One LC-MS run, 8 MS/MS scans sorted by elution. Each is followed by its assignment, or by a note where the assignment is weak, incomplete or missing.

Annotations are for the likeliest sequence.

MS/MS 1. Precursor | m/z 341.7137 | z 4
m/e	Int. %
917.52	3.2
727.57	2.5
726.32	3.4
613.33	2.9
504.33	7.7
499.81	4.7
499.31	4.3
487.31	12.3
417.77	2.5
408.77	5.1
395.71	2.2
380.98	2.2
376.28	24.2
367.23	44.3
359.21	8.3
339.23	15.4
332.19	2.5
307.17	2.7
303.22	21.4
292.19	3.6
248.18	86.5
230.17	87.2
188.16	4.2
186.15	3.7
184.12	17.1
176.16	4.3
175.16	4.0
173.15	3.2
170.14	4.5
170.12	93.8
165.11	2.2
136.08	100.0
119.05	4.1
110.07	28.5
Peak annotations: -
Candidate: none found
Precursor neutral mass: 1362.826 Da

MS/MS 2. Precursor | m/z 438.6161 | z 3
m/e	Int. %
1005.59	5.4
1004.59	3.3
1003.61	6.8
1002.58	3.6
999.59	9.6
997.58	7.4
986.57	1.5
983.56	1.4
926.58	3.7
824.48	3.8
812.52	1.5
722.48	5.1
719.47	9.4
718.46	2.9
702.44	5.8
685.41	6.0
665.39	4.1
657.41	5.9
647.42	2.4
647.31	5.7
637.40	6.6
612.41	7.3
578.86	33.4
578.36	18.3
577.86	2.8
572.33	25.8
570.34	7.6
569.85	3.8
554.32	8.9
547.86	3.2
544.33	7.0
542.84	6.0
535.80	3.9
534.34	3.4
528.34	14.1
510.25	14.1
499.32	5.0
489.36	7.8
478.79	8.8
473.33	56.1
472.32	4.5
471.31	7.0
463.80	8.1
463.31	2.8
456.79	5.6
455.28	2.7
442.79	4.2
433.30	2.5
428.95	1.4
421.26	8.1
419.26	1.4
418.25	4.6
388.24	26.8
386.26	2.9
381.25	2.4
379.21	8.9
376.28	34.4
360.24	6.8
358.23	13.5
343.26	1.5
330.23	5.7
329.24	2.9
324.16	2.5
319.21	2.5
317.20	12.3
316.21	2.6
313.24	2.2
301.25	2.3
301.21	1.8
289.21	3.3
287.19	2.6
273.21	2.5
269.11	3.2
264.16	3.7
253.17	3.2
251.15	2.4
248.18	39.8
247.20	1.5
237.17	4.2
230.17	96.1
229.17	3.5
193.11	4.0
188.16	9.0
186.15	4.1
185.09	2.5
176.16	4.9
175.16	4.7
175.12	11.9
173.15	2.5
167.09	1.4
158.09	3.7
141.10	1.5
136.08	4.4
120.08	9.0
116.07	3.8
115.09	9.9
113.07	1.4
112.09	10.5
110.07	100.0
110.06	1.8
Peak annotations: cleaved tag at 230.17; y2 at 473.33; y1 at 376.28; b2 at 388.24; b4 at 572.33; b1 at 317.20; immonium R-NH3 at 112.09; b4-H2O at 554.32; b6²⁺ at 421.26; y6²⁺ at 463.80; y3-NH3 at 612.41; a4 at 544.33; a2 at 360.24; b5 at 685.41; a5 at 657.41; y7²⁺ at 499.32; y2²⁺ at 237.17; a1 at 289.21; y5-NH3 at 812.52
Candidate: [TMT6plex]-SAPSLRPK[TMT6plex]
Reliability: confident
Precursor neutral mass: 1312.826 Da

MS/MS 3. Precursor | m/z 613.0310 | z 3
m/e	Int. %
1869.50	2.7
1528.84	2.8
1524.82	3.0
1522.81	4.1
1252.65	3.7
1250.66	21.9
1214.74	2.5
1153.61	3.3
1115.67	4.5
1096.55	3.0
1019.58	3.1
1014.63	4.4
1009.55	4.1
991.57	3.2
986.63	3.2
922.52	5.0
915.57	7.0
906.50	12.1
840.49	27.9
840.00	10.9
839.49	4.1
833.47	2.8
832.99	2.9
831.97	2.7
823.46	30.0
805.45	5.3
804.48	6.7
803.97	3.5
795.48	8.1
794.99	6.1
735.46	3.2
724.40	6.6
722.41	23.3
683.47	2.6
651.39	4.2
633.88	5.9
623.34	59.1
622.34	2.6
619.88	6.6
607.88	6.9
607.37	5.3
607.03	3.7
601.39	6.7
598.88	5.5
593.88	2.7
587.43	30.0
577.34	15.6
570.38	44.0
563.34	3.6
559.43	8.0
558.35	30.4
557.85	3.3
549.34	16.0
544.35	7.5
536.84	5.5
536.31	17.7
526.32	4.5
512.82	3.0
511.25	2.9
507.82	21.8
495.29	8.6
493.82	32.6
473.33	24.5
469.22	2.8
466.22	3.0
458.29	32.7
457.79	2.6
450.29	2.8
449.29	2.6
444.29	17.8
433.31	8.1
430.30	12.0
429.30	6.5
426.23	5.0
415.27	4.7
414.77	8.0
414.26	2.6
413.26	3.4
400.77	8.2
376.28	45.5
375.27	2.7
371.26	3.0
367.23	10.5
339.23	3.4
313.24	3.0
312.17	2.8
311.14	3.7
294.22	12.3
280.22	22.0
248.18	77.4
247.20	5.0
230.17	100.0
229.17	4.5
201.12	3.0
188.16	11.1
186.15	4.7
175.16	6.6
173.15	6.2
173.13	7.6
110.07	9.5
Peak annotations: -
Candidate: unidentified
Precursor neutral mass: 1836.071 Da

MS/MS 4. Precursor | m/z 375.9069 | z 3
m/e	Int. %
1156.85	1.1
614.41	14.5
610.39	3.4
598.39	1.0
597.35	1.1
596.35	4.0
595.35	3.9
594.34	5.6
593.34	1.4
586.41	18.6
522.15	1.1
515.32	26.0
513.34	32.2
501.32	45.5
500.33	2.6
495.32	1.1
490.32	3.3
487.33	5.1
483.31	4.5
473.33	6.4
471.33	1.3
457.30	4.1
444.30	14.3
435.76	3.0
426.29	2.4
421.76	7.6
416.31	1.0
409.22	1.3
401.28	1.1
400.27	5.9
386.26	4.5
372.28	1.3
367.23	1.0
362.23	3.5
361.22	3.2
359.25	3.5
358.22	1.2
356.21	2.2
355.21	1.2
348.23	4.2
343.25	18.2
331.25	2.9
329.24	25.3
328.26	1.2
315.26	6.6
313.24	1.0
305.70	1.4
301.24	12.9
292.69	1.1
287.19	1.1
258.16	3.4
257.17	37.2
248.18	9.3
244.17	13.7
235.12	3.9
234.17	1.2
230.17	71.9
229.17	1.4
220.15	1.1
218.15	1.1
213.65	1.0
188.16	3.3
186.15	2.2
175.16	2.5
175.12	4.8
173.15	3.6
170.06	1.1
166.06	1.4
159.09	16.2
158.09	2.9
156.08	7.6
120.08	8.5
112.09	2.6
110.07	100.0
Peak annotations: -
Candidate: no confident match
Precursor neutral mass: 1124.699 Da

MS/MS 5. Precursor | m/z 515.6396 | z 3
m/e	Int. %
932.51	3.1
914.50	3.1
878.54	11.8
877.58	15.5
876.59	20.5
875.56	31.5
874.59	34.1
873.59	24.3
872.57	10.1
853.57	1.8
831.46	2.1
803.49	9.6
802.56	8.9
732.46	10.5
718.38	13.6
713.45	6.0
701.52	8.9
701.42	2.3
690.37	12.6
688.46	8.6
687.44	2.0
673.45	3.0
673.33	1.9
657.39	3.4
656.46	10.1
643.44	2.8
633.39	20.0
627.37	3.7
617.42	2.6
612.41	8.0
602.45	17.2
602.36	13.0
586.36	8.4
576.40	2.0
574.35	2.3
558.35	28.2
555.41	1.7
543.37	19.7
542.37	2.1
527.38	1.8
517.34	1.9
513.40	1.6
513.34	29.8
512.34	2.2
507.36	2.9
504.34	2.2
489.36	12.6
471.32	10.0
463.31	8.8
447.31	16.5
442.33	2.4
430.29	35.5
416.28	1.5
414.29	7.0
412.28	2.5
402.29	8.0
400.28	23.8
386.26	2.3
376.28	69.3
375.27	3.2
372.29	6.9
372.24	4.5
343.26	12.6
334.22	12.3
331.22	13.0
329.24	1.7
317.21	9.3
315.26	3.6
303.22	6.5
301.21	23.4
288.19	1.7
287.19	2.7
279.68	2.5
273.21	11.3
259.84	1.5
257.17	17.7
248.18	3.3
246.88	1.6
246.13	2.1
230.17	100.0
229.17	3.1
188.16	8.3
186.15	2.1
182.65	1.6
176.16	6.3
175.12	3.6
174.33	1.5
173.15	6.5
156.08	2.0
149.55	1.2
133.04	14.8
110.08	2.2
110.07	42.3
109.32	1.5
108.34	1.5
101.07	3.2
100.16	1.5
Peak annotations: -
Candidate: unknown
Precursor neutral mass: 1543.897 Da

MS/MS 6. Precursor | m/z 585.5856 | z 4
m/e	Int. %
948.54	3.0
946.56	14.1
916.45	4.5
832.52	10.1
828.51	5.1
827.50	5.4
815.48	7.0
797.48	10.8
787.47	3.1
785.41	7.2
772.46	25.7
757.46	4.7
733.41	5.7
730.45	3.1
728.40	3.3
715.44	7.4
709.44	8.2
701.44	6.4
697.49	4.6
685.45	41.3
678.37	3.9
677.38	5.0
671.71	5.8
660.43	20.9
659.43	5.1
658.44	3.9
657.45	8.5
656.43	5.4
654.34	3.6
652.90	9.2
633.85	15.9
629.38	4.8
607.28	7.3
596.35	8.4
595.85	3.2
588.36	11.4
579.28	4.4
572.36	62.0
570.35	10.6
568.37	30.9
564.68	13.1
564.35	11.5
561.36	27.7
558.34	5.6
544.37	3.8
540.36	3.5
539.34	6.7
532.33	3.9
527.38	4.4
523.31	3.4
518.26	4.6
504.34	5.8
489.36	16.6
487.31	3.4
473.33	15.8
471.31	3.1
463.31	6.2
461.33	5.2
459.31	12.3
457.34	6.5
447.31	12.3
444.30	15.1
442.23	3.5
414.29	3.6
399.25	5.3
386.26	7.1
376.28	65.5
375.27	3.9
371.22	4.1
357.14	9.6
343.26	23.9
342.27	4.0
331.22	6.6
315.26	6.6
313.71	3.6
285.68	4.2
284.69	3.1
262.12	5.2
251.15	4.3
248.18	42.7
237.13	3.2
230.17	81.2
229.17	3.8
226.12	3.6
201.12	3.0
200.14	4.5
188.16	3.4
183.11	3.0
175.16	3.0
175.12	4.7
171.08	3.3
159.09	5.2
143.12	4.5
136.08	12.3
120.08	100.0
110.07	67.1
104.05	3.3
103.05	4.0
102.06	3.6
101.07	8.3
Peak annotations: immonium F at 120.08; cleaved tag at 230.17; immonium H at 110.07; y1 at 376.28; b3 at 568.37; y3 at 561.36; b5 at 772.46; b1 at 343.26; y4 at 660.43; y10²⁺ at 633.85; y2 at 447.31; y5 at 797.48; internal PGSD at 357.14; immonium Q at 101.07; b4 at 715.44; internal PGSDLH at 607.28; a1 at 315.26; y5²⁺ at 399.25
Candidate: [TMT6plex]-LPQFGISTPGSDLHVNAK[TMT6plex]
Reliability: confident
Precursor neutral mass: 2338.313 Da

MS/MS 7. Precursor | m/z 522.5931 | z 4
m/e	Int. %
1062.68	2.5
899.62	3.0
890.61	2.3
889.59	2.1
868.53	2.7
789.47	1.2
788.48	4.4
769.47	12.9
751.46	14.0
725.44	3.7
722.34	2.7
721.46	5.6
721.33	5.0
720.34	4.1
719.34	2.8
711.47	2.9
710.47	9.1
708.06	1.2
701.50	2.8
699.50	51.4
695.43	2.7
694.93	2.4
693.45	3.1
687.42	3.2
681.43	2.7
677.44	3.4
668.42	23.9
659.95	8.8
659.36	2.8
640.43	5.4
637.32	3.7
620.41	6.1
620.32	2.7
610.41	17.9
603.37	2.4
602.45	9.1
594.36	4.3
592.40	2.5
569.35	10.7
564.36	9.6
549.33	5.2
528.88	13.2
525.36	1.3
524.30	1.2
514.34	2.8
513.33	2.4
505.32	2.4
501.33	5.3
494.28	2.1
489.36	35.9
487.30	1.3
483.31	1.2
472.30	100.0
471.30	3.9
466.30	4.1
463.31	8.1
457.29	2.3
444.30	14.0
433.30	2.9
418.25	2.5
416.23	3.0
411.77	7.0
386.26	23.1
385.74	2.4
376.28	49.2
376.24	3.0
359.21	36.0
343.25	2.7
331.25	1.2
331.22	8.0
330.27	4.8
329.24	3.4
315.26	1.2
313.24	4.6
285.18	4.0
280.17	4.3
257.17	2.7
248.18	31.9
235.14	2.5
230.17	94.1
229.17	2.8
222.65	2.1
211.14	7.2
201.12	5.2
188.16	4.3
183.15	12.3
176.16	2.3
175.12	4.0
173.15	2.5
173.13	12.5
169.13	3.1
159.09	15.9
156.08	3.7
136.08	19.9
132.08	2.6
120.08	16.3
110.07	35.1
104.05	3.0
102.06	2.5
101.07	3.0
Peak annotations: b2 at 472.30; cleaved tag at 230.17; y4 at 699.50; y1 at 376.28; b1 at 359.21; y2 at 489.36; b4 at 668.42; immonium Y at 136.08; y6²⁺ at 610.41; a2 at 444.30; b5-H2O at 751.46; y5²⁺ at 528.88; b5 at 769.47; internal VT-CO at 173.13; internal IP-CO at 183.15; b3 at 569.35; y8²⁺ at 710.47; y3 at 602.45; y7²⁺ at 659.95; a1 at 331.22; internal IP at 211.14; a4 at 640.43; internal VT at 201.12; b8²⁺ iso1 at 695.43; b6 at 868.53; immonium E at 102.06; b8²⁺ at 694.93
Candidate: [TMT6plex]-EIPVTVYK[TMT6plex]PIIK[TMT6plex]
Reliability: confident
Precursor neutral mass: 2086.343 Da

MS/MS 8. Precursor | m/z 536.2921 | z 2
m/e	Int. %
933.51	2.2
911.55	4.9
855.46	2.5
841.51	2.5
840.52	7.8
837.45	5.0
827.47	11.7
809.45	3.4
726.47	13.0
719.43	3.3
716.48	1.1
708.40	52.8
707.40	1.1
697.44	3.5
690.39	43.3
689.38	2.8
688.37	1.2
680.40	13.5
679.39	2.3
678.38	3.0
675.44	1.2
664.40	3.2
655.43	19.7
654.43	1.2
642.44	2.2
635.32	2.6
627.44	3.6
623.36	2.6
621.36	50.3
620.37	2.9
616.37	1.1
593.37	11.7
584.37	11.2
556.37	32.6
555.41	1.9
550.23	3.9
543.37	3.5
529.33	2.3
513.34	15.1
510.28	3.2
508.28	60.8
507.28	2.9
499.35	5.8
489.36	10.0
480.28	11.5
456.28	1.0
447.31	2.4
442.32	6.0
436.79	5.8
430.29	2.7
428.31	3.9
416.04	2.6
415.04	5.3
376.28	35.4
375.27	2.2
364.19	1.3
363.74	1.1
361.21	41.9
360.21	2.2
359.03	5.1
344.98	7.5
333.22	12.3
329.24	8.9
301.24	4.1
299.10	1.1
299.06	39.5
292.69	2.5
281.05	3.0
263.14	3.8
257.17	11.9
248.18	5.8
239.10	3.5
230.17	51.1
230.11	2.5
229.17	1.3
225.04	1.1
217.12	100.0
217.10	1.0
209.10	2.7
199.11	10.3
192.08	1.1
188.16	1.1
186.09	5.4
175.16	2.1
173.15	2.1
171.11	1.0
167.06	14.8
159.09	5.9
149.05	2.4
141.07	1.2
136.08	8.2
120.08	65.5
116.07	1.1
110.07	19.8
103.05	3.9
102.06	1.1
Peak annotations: -
Candidate: unidentified
Precursor neutral mass: 1070.570 Da
Part of the spectrum fits: [TMT6plex]-VVAGVANALAHK[TMT6plex] (3+), giving y1 at 376.28; b2 at 428.31; b3 at 499.35; y2 at 513.34; b4 at 556.37; y3 at 584.37; b5 at 655.43; b6 at 726.47; b7 at 840.52; b8 at 911.55

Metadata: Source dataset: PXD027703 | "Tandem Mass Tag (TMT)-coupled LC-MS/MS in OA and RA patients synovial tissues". The material is from Homo sapiens. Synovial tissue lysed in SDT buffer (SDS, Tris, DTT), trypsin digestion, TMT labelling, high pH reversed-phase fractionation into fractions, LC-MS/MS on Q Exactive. enzyme=trypsin. Which instrument and fragmentation? Q Exactive and HCD.